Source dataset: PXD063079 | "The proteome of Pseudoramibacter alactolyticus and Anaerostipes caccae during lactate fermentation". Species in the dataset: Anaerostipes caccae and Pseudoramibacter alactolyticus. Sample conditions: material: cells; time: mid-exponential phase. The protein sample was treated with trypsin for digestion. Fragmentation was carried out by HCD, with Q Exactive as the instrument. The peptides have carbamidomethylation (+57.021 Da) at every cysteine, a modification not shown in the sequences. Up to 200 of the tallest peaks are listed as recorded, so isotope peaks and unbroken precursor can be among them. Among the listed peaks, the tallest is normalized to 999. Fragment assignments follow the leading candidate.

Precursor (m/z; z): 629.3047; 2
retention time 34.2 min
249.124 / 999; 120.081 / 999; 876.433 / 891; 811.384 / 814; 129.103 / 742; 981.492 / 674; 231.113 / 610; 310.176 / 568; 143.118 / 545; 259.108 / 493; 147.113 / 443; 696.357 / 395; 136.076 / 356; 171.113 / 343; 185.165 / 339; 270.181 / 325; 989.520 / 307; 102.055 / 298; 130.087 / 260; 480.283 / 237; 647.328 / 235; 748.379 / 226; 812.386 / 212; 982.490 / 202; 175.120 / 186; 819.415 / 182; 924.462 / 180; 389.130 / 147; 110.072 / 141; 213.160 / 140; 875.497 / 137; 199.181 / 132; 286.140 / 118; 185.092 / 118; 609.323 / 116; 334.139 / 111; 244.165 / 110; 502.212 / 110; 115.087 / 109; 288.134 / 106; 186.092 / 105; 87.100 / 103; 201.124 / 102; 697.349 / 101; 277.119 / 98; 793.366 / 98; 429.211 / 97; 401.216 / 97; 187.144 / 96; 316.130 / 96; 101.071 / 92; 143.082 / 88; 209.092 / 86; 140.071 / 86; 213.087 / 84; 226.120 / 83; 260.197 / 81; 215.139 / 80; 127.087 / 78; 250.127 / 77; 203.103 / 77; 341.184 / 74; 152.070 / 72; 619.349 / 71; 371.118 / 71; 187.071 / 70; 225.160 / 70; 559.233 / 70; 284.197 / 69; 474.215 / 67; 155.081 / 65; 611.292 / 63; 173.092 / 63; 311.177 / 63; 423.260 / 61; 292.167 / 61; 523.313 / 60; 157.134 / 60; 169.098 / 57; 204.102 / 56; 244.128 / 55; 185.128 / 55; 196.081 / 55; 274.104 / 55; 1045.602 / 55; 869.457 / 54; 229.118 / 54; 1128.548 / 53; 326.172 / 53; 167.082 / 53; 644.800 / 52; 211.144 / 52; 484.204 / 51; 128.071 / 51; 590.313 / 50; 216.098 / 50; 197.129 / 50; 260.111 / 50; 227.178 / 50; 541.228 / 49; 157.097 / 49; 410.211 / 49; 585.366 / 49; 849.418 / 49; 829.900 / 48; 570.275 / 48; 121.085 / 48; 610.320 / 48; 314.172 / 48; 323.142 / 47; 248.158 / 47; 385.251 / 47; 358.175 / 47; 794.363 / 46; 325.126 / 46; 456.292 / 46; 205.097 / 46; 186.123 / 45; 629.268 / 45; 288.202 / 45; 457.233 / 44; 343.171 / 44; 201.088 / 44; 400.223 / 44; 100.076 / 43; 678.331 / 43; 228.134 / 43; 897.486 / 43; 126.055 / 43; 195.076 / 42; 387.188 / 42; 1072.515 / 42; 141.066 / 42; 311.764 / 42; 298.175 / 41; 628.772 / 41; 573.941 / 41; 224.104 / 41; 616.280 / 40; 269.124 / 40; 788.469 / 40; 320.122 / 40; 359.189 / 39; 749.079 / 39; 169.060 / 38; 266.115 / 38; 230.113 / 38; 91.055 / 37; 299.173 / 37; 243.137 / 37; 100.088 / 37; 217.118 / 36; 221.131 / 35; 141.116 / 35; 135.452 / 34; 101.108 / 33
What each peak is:
101.108  immonium K
102.055  a1
120.081  immonium F
121.085  immonium F isotope
129.103  y1-H2O
130.087  y1-NH3
136.076  immonium Y
143.118  internal-GL-CO
147.113  y1
169.060  internal-EG-H2O
171.113  internal-GL
187.071  internal-EG
201.124  internal-LD-CO
205.097  internal-FG
229.118  internal-LD
249.124  a2
250.127  a2 isotope
259.108  b2-H2O
260.111  b2-H2O isotope
274.104  internal-SEG
277.119  b2
286.140  internal-GLD
292.167  y2-H2O
310.176  y2
311.177  y2 isotope
316.130  b3-H2O
334.139  b3
387.188  internal-SEGI
389.130  internal-DSEG
423.260  y3
429.211  b4-H2O
480.283  y4
609.323  y5
610.320  y5 isotope
696.357  y6
793.366  y7-H2O
794.363  y7-H2O isotope
811.384  y7
812.386  y7 isotope
924.462  y8
981.492  y9
982.490  y9 isotope
1128.548  y10
Putative peptide: EFGLDSEGIYK, 99%
Modified residues: none | Precursor error: +1.9 ppm | Cleavages seen: 10 of 10 | Order not shown by the fragments: none
Apparently also in the isolation window: VGILGATGMVGQR, 2+, precursor 629.85. Ions: b2 157.097, y1 175.120, b3 270.181, y6 647.328, y7 748.379, y8 819.415, y9 876.433, y10 989.520